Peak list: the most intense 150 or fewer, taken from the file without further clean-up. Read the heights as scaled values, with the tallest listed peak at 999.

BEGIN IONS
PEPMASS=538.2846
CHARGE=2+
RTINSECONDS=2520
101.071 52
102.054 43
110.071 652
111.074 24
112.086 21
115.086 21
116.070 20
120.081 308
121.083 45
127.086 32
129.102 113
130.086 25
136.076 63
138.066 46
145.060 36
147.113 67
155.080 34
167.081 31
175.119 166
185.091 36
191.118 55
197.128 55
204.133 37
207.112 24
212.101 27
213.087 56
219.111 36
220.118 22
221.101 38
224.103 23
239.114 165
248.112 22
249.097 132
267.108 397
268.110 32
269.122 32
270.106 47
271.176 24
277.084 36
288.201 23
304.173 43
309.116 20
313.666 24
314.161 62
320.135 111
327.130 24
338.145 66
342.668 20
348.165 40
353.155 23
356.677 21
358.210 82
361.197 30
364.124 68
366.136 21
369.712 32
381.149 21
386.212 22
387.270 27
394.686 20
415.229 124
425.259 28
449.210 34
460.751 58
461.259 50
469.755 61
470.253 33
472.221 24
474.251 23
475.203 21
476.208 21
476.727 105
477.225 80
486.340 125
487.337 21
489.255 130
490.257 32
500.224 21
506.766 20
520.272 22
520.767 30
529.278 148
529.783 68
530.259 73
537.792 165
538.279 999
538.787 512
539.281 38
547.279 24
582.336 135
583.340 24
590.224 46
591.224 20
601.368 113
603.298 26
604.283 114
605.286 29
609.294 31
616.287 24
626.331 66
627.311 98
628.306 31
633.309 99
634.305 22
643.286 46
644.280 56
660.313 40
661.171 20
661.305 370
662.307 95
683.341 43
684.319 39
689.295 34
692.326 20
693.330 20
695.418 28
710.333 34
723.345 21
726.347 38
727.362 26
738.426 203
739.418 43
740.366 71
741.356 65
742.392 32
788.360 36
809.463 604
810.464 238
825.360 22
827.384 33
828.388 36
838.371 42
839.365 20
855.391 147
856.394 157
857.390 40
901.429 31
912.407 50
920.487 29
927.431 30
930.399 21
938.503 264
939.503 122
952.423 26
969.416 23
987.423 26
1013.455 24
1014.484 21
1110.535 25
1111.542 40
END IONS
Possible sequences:
* HEAHDVVIR | 99%
PTMs: none; Elemental formula: C46H74N16O14; Calculated monoisotopic mass: 1074.5570 Da; Share of listed intensity explained: 41%; Observed mass: 1074.555 Da; Order taken from the database: none
Interpreted peaks: 175.119 [y_1], 288.201 [y_2], 387.270 [y_3], 486.340 [y_4], 601.368 [y_5], 738.426 [y_6], 369.712 [y_6++], 809.463 [y_7], 938.503 [y_8], 469.755 [y_8++], 267.108 [b_2], 338.145 [b_3], 475.203 [b_4], 590.224 [b_5], 689.295 [b_6], 788.360 [b_7], 394.686 [b_7++], 271.176 [y_2-NH3], 361.197 [y_6-NH3++], 920.487 [y_8-H2O], 460.751 [y_8-H2O++], 249.097 [b_2-H2O], 320.135 [b_3-H2O], 239.114 [a_2], 661.305 [a_6], 529.278 [precursor-H2O++], 102.054 [immonium E], 110.071 [immonium H], 112.086 [immonium R-NH3], 111.074 [immonium H isotope], 268.110 [b_2 isotope], 470.253 [y_8++ isotope], 529.783 [precursor-H2O++ isotope], 591.224 [b_5 isotope], 662.307 [a_6 isotope], 810.464 [y_7 isotope], 939.503 [y_8 isotope]

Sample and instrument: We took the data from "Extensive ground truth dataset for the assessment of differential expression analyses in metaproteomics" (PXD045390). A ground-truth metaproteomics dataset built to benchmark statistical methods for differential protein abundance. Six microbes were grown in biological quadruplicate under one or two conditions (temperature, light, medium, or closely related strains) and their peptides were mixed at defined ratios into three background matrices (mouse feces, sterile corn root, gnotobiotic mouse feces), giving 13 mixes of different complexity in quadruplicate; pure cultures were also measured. Proteins were cut into peptides with trypsin. Mass spectrometer Orbitrap Exploris 480, fragmentation HCD.